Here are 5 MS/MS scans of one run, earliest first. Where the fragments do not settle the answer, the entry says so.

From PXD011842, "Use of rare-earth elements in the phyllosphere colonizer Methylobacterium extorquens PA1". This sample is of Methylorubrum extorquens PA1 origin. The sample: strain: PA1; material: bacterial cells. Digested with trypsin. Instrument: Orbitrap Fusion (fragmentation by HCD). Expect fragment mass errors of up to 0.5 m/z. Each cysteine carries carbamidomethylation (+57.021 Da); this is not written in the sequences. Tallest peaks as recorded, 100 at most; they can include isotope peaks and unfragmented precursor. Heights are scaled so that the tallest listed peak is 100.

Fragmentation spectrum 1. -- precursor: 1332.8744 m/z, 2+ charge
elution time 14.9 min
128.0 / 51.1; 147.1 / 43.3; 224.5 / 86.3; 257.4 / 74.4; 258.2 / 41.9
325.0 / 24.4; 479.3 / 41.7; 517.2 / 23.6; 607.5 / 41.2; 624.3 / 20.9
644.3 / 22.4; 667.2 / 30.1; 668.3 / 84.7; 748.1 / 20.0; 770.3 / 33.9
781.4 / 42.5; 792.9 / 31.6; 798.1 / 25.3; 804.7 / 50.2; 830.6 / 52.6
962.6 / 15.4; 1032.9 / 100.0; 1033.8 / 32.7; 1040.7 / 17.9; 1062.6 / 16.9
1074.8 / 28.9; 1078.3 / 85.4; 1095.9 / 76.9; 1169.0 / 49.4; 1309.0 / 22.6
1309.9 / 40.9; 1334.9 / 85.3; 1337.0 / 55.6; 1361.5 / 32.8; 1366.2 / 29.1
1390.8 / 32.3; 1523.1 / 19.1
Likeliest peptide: not identified

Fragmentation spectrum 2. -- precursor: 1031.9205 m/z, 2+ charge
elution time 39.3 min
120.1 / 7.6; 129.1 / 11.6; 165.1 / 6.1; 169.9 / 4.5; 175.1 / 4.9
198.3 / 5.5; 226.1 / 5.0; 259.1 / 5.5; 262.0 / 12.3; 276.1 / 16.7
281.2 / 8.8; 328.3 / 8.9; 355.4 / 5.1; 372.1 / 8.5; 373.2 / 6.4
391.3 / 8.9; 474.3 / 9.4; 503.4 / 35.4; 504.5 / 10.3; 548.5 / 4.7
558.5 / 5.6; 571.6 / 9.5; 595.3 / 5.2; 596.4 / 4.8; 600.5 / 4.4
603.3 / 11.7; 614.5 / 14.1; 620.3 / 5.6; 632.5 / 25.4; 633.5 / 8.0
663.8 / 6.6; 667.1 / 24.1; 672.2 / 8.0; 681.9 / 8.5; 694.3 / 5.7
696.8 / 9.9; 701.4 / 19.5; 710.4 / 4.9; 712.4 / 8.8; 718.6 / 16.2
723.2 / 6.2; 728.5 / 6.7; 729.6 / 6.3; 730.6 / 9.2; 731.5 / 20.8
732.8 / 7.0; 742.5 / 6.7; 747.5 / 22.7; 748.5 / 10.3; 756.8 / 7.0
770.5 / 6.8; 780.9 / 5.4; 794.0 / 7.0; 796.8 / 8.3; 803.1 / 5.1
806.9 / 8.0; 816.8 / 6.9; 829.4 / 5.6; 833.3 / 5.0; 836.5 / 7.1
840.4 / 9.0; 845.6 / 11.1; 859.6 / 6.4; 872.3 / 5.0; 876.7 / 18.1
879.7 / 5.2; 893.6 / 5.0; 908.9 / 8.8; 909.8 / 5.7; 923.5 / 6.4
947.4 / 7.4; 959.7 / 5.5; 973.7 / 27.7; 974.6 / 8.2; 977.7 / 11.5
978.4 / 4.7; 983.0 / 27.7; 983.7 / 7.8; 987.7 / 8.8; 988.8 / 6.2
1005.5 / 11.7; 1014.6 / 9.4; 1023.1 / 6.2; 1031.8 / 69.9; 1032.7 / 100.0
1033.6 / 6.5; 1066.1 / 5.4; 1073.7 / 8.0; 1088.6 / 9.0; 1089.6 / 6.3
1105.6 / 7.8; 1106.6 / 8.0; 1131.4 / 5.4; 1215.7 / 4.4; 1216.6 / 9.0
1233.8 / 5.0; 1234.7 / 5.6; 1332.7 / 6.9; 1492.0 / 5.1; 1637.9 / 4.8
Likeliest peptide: no peptide assigned

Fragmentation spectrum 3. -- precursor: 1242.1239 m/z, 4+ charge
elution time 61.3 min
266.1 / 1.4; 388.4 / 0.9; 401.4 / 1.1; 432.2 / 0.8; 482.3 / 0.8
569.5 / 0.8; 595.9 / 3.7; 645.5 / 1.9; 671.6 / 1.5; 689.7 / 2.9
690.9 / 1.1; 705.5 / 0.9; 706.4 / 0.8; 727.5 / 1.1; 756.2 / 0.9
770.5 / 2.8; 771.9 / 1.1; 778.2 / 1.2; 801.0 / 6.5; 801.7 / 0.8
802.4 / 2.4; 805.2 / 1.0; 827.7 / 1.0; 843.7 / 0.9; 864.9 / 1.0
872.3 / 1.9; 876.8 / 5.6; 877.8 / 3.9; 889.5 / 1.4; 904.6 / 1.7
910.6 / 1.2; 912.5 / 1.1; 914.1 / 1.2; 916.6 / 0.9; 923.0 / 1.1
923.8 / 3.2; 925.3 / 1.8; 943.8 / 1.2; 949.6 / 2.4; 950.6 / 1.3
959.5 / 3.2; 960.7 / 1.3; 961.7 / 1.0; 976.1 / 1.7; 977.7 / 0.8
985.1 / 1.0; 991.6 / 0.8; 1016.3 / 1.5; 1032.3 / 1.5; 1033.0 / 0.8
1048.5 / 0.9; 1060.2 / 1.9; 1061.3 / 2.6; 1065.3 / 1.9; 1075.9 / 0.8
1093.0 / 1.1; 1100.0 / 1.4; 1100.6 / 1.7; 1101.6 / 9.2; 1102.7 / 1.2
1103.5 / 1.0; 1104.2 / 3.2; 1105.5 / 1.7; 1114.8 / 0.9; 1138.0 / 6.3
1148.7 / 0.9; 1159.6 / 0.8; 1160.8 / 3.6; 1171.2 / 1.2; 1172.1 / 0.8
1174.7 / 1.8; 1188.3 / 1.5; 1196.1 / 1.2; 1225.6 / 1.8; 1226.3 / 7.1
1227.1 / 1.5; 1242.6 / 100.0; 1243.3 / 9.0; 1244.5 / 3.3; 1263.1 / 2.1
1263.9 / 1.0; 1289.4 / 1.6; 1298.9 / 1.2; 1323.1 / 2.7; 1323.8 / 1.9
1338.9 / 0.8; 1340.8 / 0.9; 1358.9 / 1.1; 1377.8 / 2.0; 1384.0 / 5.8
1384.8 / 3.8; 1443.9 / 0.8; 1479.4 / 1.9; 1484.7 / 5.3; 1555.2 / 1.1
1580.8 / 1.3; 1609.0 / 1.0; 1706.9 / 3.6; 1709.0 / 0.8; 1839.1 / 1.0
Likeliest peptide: not identified

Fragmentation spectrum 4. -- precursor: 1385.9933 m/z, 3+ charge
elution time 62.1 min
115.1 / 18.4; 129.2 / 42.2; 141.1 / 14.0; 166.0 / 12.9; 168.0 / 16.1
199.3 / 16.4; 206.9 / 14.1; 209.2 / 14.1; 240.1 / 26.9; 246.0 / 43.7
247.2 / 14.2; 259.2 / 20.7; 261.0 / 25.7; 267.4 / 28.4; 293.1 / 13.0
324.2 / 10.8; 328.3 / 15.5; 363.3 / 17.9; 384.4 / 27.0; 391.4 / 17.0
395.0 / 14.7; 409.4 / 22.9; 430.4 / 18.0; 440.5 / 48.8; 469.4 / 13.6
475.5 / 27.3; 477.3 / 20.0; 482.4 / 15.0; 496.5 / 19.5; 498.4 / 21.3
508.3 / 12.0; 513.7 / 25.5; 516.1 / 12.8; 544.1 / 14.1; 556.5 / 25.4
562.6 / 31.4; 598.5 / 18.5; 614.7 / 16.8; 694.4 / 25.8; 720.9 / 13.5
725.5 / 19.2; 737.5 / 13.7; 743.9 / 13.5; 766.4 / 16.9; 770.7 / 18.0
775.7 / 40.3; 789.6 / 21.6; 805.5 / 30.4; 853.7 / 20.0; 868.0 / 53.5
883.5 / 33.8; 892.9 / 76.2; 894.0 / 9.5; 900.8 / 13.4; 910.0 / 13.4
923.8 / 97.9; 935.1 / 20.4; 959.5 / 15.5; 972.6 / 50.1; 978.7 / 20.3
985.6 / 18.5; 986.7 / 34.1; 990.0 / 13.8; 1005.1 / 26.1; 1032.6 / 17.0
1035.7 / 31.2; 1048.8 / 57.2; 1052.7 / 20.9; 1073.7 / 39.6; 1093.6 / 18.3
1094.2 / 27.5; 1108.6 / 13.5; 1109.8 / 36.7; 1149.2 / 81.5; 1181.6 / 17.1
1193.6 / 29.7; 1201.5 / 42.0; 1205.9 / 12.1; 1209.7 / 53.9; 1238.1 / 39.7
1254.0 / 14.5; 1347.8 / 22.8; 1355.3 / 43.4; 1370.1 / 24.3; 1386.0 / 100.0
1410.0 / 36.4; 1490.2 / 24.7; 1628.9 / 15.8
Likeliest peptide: not identified

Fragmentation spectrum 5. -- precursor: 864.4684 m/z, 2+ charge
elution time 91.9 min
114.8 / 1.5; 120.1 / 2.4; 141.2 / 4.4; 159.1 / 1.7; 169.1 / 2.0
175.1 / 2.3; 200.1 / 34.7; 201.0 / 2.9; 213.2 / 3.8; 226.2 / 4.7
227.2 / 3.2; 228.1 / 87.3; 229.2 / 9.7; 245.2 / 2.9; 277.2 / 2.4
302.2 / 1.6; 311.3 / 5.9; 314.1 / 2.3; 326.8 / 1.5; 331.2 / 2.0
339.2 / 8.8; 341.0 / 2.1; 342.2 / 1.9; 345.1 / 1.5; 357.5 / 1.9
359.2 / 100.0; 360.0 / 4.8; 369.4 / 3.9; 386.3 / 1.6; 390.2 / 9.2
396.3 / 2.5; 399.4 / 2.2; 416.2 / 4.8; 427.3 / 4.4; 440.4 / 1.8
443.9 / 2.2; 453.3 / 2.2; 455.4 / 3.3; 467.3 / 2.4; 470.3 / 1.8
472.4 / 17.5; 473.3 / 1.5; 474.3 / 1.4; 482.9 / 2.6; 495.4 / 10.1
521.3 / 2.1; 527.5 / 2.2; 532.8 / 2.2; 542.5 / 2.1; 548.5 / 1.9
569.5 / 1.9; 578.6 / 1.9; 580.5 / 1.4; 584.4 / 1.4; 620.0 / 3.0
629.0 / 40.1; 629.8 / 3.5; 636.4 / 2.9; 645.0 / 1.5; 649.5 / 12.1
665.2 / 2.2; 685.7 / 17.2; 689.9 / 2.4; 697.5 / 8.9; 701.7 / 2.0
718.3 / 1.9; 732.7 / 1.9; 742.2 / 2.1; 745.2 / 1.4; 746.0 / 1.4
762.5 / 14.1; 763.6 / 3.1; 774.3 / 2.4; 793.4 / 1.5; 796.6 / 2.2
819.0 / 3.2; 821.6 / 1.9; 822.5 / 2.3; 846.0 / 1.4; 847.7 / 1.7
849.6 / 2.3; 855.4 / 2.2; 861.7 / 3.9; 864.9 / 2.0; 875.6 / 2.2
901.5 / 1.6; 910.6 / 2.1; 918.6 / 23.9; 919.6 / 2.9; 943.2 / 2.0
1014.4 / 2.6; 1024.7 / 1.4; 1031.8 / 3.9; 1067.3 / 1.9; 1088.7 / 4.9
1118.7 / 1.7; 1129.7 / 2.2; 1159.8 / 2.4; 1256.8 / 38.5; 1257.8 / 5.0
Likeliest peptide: unknown